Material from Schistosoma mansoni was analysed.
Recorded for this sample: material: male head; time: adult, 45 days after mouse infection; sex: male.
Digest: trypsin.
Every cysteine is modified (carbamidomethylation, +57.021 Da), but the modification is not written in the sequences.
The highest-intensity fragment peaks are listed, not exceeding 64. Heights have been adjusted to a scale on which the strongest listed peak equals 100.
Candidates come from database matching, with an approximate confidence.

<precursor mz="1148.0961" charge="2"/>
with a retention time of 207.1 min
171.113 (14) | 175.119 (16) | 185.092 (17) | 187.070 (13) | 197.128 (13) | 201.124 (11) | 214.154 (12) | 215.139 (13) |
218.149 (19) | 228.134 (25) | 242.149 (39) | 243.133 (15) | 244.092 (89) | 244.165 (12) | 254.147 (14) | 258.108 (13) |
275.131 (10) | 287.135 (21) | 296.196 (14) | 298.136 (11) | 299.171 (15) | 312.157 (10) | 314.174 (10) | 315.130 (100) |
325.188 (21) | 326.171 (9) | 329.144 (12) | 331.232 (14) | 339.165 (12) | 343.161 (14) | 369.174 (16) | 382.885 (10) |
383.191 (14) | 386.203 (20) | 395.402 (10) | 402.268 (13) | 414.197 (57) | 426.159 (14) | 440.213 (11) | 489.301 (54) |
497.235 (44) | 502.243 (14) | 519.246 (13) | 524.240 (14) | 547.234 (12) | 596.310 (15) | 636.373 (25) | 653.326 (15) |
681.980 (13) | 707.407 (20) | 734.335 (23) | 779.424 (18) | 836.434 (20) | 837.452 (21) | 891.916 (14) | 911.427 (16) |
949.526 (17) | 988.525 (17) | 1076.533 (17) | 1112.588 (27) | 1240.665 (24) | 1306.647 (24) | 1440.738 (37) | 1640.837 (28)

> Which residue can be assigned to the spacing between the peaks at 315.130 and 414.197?
Observed difference: 99.067. Matching residue: valine (V). Residue mass: 99.068.

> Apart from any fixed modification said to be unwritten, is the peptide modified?
Negative.

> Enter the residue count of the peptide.
Number of residues: 22.

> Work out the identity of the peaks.
mz,ion
218.149,y2
331.232,y3
402.268,y4
489.301,y5
636.373,y6
707.407,y7
949.526,y9
1112.588,y10
1240.665,y11
1440.738,y13
1640.837,y15
244.092,b3
315.130,b4
414.197,b5
201.124,y2-NH3
524.240,b6-H2O
837.452,b9-H2O
287.135,a4
386.203,a5
171.113,int(AV)
187.070,int(AD)
197.128,int(LT-H2O)
214.154,int(QL-CO)
215.139,int(LT)
228.134,int(VQ)
242.149,int(QL)
243.133,int(IE)
258.108,int(EQ)
299.171,int(AVQ)
329.144,int(AEQ)

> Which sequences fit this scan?
GADAVQLTVAEQYIEAFSALAK
How sure: 99%

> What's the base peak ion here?
You are looking at b4 at m/z 315.130, which corresponds to the first 4 residues (GADA), charge 1+.

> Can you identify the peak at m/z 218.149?
Assignment for m/z 218.149: y2, i.e. the last 2 residues (AK), charge 1+.